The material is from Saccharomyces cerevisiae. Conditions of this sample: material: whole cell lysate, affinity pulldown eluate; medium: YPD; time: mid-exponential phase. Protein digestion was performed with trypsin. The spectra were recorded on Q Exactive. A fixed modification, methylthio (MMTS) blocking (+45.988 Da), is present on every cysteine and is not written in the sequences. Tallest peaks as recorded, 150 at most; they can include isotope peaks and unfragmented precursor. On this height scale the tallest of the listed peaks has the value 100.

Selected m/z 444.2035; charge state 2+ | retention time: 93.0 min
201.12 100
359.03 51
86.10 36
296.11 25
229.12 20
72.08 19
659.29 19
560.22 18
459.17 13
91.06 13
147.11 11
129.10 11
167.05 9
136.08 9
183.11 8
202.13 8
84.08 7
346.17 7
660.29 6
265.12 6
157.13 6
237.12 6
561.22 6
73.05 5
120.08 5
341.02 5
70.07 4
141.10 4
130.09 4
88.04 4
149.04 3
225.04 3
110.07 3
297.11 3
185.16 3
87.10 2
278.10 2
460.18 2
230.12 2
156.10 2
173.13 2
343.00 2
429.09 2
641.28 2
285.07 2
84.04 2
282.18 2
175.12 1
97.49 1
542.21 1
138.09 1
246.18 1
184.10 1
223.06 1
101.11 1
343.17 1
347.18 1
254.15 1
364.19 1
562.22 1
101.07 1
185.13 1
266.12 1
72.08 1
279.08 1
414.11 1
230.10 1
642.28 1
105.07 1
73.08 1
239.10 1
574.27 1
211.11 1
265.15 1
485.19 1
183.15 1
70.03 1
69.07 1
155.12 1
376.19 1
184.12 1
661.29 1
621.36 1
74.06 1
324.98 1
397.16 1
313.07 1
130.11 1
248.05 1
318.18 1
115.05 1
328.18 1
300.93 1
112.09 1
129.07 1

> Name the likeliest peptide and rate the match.
DLVTYCK - 99%

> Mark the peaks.
a2 201.12
Imm-L/I 86.10
y2 296.11
b2 229.12
Imm-V 72.08
y5 659.29
y4 560.22
y3 459.17
y1 147.11
y1-H2O 129.10
Imm-Y 136.08
a2 iso1 202.13
Imm-K-NH3 84.08
internal VTY-H2O 346.17
y5 iso1 660.29
internal TY 265.12
internal TY-CO 237.12
y4 iso1 561.22
y1-NH3 130.09
a1 88.04
y2 iso1 297.11
Imm-L/I iso1 87.10
y2-H2O 278.10
y3 iso1 460.18
b2 iso1 230.12
y5-H2O 641.28
internal YC-CO 285.07
y4-H2O 542.21
Imm-K 101.11
internal VTY-H2O iso1 347.18
internal VTY 364.19
internal TY iso1 266.12
y2-NH3 279.08
internal TYC 414.11
y5-H2O iso1 642.28
Imm-V iso1 73.08
b2-H2O 211.11
y5 iso2 661.29
Imm-T 74.06
internal YC 313.07
y1-H2O iso1 130.11
b3 328.18

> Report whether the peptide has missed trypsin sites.
No, none.

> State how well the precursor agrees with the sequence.
A theoretical m/z of 444.2037 puts the error at -0.5 ppm.